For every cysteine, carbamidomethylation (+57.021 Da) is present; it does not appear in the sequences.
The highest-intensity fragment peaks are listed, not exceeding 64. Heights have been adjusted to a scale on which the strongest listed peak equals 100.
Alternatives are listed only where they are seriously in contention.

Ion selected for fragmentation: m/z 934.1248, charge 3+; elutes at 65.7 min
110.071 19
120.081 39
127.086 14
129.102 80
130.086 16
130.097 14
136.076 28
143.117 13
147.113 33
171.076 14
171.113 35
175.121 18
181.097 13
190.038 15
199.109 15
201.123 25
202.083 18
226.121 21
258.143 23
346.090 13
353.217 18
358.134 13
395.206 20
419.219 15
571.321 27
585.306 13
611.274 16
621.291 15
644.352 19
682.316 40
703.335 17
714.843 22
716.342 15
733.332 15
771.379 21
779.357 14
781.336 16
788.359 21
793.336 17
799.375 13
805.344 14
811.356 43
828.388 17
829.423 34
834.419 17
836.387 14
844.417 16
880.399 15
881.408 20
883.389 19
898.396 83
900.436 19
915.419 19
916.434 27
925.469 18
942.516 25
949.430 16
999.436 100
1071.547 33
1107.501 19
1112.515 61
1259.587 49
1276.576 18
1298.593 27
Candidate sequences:
- KLSEEEILENQDLFLTSEATDYGR | firm
Modifications: none
Elemental formula: C121H190N30O46
Calculated monoisotopic mass: 2799.3450 Da
Matched intensity: 48%
Bond coverage: 14 of 23
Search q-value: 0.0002
Protein's organism: Mus musculus
Measured neutral mass: 2799.353 Da
Order taken from the database: K1-E6, N10-D12, T20-D21, Y22-G23
Annotated peaks:
mz,ion
120.08,imm. F
136.08,imm. Y
175.12,y1
201.12,internal LS
358.13,internal NQD
395.21,y3
611.27,y5
621.29,y11-H2O^2
682.32,y6
714.84,b12^2
716.34,b6
771.38,b13^2
793.34,y7-H2O
799.38,y14-H2O^2
811.36,y7
829.42,b7
898.40,y8
942.52,b8
999.44,y9
1071.55,b9
1112.52,y10
1259.59,y11
1276.58,b22-NH3^2

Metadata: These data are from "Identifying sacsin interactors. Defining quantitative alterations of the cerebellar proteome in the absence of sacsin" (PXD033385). The study covers Homo sapiens and Mus musculus. Conditions of this sample: strain: C57BL/6; material: cerebellum; genotype: Sacs knockout; extract: whole tissue lysate (8 M urea); method: Orbitrap Exploris 480. The peptides result from digestion with trypsin. Fragmentation | HCD.